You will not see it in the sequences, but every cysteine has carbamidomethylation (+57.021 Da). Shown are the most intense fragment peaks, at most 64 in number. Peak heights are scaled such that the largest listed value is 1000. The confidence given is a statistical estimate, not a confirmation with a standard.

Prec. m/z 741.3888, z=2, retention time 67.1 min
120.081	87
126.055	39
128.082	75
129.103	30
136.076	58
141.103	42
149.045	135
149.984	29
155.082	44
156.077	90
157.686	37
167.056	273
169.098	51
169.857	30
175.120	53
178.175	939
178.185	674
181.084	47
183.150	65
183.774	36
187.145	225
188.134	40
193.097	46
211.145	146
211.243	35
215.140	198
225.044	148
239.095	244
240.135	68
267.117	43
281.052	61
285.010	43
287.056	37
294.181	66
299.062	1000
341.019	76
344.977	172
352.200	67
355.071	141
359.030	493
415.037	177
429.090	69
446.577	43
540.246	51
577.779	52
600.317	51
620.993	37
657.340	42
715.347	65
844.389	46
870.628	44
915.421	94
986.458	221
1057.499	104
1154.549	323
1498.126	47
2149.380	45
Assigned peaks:
- 175.120: y1
- 600.317: y4
- 715.347: y5
- 844.389: y6
- 915.421: y7
- 986.458: y8
- 1057.499: y9
- 1154.549: y10
- 577.779: y10++
- 215.140: b2
- 187.145: a2
- 136.076: immonium Y
Proposed sequence: TILPAAAQ[+0.9840]DVYYR 0.99
PTMs: deamidation on Q8
Formula: C68H104N16O21
Precursor mass error: +4.6 ppm
Share of listed intensity explained: 19%
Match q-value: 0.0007
Precursor neutral mass: 1480.763 Da

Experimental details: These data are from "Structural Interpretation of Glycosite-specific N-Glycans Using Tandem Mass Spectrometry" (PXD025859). Experimental condition: organism: Mus musculus; material: brain; treatment: fucosidase. The digest was prepared with trypsin. Precursors were fragmented using HCD; instrument: Orbitrap Fusion Lumos.